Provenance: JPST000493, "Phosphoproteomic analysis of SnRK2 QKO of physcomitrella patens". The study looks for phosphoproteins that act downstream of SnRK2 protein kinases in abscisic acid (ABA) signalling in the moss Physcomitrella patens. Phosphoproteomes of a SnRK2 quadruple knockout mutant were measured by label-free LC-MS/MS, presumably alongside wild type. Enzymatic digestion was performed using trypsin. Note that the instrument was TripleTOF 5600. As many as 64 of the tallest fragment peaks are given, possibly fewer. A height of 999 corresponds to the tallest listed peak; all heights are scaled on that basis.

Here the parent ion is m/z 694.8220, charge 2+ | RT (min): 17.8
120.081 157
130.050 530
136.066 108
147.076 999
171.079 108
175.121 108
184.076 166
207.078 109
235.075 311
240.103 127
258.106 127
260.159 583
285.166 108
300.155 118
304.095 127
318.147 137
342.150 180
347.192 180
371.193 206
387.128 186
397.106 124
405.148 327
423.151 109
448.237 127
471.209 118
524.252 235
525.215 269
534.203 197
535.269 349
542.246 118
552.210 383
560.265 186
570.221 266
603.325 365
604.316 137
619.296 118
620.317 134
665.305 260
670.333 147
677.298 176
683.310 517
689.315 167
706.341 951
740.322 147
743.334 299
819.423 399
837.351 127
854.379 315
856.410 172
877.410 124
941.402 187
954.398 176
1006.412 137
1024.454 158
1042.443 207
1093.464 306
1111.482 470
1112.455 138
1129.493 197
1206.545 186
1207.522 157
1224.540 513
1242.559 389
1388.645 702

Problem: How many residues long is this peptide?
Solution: Residues: 13.

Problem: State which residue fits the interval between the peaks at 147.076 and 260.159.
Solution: Measured gap 113.083 versus residue mass 113.084: a match to leucine or isoleucine (L/I).

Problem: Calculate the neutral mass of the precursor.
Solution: 1387.629 Da [(m/z − 1.00728) × 2].

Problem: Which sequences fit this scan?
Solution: M[Oxidation]SSTFIGNSTSIQ
Estimated confidence: 99%

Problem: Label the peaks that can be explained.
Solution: y1 147.076; y7 706.341; y2 260.159; y1-NH3 130.050; b6 683.310; b12-H2O 1224.540; b11-H2O 1111.482; y8 819.423; b12 1242.559; b5-H2O 552.210; y5 535.269; b4-H2O 405.148; b8 854.379; b2 235.075; b5 570.221; b6-H2O 665.305; b10 1042.443; b11 1129.493; b9 941.402; y3 347.192; y7-NH3 689.315; b10-H2O 1024.454; imm. F 120.081; b7 740.322; b11-NH3 1112.455; b3-CH4SO 258.106; y4 448.237; b3-H2O 304.095; b8-NH3 837.351; a2 207.078; b4 423.151